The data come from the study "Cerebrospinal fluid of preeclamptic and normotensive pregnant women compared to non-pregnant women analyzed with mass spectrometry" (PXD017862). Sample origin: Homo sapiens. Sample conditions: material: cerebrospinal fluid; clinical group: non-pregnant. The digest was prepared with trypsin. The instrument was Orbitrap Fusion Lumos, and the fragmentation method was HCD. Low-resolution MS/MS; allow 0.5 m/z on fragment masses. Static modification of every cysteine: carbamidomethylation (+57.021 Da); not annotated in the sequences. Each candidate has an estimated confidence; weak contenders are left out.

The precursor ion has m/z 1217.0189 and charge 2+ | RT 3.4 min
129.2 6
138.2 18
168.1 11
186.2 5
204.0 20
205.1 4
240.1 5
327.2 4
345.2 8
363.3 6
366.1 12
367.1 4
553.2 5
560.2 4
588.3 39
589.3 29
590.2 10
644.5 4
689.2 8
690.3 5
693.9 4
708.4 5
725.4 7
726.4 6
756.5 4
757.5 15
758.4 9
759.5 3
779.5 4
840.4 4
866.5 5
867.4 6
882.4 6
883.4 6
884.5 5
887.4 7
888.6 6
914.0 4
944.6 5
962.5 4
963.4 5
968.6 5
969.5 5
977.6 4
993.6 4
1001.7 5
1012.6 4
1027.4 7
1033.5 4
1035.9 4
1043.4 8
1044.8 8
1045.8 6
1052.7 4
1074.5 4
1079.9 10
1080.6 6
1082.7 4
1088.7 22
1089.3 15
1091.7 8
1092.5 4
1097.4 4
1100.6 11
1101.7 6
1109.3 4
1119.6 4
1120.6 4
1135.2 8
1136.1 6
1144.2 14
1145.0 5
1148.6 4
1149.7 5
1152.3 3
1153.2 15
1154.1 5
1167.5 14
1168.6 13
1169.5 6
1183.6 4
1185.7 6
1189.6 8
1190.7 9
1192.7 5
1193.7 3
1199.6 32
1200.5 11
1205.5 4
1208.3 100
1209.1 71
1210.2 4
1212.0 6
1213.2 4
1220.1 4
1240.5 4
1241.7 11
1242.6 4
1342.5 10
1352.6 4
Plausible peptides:
1. EKSSQESGEETGSQEN[Deamidated]HPQESK [50%]
2. EKSSQESGEETGSQENHPQ[Deamidated]ESK [40%]
Localization is not certain.
From protein: Secretogranin-1 (CHGB, P05060) | Protein positions: 233-254
Fragment ions for the leading candidate:
mz,ion
1208.3,p-H2O^2+
588.3,y5
1088.7,y20^2+
1167.5,y10-NH3
1241.7,y11
1100.6,b20^2+
1342.5,y12
345.2,b3
689.2,b6
725.4,y6
363.3,y3
708.4,y6-NH3
240.1,b2-H2O
1242.6,y11 M+1
840.4,y7
327.2,b3-H2O
1074.5,b10-NH3
962.5,b9
560.2,b5
1097.4,y9